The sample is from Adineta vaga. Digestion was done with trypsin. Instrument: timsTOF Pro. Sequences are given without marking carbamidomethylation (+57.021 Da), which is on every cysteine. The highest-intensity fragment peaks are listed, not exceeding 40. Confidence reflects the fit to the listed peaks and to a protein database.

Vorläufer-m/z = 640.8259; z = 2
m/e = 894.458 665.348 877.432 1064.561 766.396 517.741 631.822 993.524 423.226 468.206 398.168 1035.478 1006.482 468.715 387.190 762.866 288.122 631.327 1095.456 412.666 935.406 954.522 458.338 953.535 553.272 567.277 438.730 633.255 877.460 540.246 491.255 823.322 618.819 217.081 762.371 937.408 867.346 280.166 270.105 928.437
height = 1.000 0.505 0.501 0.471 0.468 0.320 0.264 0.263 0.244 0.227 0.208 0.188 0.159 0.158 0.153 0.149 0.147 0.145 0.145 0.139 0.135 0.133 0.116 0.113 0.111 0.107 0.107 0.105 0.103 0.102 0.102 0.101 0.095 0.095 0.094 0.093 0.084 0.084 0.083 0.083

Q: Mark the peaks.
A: 217.081 b2 | 270.105 b3-18 | 288.122 b3 | 387.190 b4 | 423.226 y3 | 438.730 y7-18(2+) | 631.822 precursor-18(2+) | 665.348 y5 | 766.396 y6 | 877.432 y7-17 | 894.458 y7 | 993.524 y8 | 1064.561 y9

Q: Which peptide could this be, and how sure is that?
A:
#1 SEAVQTLEFEK	secure